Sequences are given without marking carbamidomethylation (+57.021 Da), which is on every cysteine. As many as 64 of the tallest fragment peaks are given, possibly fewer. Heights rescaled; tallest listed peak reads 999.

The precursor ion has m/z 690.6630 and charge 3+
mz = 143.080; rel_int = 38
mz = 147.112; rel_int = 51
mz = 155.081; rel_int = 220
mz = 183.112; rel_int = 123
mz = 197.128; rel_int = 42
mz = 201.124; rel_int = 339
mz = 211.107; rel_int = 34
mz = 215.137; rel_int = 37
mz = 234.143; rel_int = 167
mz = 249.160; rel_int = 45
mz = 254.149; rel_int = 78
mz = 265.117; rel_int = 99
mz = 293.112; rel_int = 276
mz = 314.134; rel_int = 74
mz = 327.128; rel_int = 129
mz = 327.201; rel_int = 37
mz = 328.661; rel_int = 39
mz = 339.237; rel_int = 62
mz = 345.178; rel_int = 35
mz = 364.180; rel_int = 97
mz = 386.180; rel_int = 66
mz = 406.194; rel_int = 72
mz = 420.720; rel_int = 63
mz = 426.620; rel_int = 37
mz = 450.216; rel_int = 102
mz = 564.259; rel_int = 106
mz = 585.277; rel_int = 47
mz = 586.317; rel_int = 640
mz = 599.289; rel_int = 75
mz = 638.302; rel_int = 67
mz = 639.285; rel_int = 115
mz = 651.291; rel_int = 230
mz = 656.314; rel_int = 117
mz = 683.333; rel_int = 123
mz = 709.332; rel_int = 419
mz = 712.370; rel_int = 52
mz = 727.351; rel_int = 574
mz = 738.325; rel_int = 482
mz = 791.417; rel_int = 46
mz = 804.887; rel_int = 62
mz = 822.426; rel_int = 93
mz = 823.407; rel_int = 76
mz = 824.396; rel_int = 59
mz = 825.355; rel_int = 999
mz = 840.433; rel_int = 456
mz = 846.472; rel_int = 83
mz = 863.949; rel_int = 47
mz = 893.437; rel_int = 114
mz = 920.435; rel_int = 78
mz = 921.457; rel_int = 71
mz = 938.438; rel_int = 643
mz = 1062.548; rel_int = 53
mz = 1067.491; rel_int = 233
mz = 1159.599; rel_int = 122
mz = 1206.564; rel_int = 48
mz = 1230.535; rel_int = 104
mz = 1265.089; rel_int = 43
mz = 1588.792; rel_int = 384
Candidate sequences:
- QWAQAAAIYELSSSNSESK (confidence 99%)
PTMs: none | Chemical formula: C89H136N24O33 | Calculated mass: 2068.9702 Da | Bond coverage: 14 of 18 | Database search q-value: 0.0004 | Source protein: Tetratricopeptide repeat-containing protein (SAMN05444388_1117, A0A1M5T6F1) | Location: 398-416 | Organism: Flavobacterium johnsoniae | Residues the ladder does not order: Q1-A3, Q4-A5, S16-E17
Annotated peaks: [(143.08, "int(AA)"), (147.11, "y1"), (183.11, "int(LS-H2O)"), (201.12, "int(LS)"), (234.14, "y2"), (265.12, "int(YE-CO)"), (293.11, "int(YE)"), (327.20, "int(AAAI)"), (345.18, "y3-H2O"), (386.18, "b3"), (406.19, "int(IYE)"), (450.22, "y4"), (564.26, "y5"), (585.28, "b5"), (638.30, "b6-H2O"), (639.29, "b6-NH3"), (651.29, "y6"), (656.31, "b6"), (709.33, "b7-H2O"), (727.35, "b7"), (738.33, "y7"), (822.43, "b8-H2O"), (823.41, "b8-NH3"), (825.36, "y8"), (840.43, "b8"), (920.44, "y9-H2O"), (938.44, "y9"), (1067.49, "y10"), (1230.54, "y11")]

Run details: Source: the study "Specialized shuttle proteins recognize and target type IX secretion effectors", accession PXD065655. Sample origin: Flavobacterium johnsoniae. Recorded for this sample: strain: CJ1827 (streptomycin-resistant derivative of ATCC 17061); material: cell lysate; medium: Casitone Yeast Extract (CYE); extract: anti-GFP co-immunoprecipitation after DSSO cross-linking. Proteolysis: trypsin. The instrument in this experiment was Q Exactive Plus. These are deconvoluted peaks, so an ion of higher charge, the precursor included, can appear at its 1+ m/z.